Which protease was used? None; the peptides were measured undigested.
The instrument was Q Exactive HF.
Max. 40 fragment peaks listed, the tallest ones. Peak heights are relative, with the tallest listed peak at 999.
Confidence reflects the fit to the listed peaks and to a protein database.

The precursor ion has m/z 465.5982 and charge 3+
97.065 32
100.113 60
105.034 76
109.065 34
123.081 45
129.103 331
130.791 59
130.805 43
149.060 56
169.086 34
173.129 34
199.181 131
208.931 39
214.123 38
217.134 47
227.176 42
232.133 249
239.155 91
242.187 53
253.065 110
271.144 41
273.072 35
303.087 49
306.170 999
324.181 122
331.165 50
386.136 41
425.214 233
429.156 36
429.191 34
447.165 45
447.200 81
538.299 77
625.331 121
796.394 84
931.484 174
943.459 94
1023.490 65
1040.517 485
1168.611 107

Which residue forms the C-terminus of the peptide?
That is tyrosine (Y).

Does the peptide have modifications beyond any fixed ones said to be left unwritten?
Negative.

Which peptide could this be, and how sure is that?
ILKPFGNSISRY
Confidence: 99%
Runners-up: none in contention

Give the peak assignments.
| m/z | ion |
|---|---|
| 425.214 | y3 |
| 538.299 | y4 |
| 625.331 | y5 |
| 796.394 | y7 |
| 943.459 | y8 |
| 1040.517 | y9 |
| 1168.611 | y10 |
| 227.176 | b2 |
| 1023.490 | y9-NH3 |
| 199.181 | a2 |

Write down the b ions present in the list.
b2.